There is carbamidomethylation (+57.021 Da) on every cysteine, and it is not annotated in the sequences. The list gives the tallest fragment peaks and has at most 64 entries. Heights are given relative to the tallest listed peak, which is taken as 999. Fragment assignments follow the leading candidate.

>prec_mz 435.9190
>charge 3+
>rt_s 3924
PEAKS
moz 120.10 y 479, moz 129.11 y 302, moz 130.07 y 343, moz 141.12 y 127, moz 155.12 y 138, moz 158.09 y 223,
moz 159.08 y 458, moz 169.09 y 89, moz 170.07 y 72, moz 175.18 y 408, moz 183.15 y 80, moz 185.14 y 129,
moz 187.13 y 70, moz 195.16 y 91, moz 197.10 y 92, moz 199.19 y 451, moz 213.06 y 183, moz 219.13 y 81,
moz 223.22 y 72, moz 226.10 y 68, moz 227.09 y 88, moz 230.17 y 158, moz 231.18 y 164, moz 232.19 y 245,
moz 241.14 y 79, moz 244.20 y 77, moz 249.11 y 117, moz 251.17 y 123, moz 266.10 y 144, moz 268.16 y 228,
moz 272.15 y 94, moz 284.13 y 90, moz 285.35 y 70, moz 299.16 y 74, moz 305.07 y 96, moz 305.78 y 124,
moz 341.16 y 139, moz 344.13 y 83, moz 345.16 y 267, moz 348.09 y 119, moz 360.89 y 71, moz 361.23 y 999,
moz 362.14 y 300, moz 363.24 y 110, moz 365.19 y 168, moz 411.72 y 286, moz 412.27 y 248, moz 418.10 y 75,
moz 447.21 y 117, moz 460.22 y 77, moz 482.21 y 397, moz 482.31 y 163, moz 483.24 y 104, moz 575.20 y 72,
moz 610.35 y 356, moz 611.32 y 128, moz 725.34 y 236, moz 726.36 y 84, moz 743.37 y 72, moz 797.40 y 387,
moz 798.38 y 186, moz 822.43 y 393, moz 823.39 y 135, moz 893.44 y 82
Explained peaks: y1 = 175.18 | y2 = 232.19 | y3 = 345.16 | y4 = 482.21 | y5 = 610.35 | y5++ = 305.78 | y6 = 725.34 | y7 = 822.43 | y7++ = 411.72 | y8 = 893.44 | y8++ = 447.21 | b2 = 227.09 | y1-NH3 = 158.09 | a2 = 199.19 | immonium W = 159.08 | y5 13C = 611.32 | y6 13C = 726.36 | y7 13C = 823.39
Call: IIWAPDKHLGR (confidence 0.99)
Elemental formula: C61H96N18O14; Explained intensity: 38%; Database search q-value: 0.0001

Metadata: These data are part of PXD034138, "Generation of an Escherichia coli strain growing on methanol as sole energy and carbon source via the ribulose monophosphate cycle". Organism: Escherichia coli. The sample: material: cells. Proteolysis: trypsin. The measurements were made on Orbitrap Fusion Lumos. Low-resolution MS/MS; allow 0.5 m/z on fragment masses.